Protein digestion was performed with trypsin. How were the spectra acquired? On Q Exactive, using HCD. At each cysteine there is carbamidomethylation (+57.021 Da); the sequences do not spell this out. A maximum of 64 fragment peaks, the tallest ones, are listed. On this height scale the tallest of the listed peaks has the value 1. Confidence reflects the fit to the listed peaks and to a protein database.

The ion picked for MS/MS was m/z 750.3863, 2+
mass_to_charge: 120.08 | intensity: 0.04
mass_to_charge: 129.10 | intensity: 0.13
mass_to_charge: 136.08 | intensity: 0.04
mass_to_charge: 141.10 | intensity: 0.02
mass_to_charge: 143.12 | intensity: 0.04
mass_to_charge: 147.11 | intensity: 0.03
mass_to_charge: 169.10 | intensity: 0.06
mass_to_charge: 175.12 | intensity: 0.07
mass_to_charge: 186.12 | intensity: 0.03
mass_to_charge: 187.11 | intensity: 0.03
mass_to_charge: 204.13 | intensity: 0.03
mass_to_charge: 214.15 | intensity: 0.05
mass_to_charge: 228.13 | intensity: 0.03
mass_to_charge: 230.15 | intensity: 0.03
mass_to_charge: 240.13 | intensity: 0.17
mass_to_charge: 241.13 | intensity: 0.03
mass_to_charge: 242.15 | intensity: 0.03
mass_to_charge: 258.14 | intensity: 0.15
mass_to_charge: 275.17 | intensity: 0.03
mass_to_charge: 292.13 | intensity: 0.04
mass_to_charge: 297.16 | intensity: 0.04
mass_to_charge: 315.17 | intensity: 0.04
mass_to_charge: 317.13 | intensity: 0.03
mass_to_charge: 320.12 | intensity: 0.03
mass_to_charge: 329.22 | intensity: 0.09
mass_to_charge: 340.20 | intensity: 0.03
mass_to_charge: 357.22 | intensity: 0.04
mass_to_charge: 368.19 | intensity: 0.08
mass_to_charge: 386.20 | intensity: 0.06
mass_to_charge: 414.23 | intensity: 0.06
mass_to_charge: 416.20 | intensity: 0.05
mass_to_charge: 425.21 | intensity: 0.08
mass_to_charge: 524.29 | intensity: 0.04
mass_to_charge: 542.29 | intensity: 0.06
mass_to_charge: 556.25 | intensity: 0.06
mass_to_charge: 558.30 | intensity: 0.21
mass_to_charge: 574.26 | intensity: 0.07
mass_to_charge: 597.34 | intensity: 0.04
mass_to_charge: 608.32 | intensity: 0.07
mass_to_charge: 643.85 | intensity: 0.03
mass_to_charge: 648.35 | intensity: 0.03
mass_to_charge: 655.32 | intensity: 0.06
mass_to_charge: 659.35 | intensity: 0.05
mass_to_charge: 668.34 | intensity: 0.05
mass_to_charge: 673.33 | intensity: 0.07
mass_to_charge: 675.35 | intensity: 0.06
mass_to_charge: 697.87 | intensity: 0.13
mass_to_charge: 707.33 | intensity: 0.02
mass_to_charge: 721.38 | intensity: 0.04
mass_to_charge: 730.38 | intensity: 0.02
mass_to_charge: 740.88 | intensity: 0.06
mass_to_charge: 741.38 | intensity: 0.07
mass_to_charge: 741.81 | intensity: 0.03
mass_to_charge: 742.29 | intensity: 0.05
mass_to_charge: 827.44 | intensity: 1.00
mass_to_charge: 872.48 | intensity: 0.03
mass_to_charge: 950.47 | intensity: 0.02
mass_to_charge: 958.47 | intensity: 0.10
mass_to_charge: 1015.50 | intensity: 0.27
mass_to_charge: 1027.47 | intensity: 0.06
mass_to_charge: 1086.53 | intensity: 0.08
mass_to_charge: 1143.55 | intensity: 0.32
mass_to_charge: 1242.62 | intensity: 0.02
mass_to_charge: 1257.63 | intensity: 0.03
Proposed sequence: VSAVGAGMPATPGTAGR (confidence 99%)
Modified residues: none
Mass error: +1.2 ppm
Intensity explained: 64%
Neutral mass: 1498.758 Da
Stretches of unproven order: V1-S2, P12-G16
Explained peaks: b2-H2O+ at 169.10; y1+ at 175.12; b2+ at 187.11; internal AVG at 228.13; a3+ at 230.15; b3-H2O+ at 240.13; b3+ at 258.14; internal SAVG at 315.17; internal GAGM at 317.13; a4+ at 329.22; b4+ at 357.22; y9++ at 414.23; b7-H2O+ at 524.29; b7+ at 542.29; y6+ at 558.30; b8-H2O+ at 655.32; y7+ at 659.35; b8+ at 673.33; y8+ at 730.38; prec-H2O++ at 741.38; y9+ at 827.44; y10+ at 958.47; y11+ at 1015.50; y12+ at 1086.53; y13+ at 1143.55; y14+ at 1242.62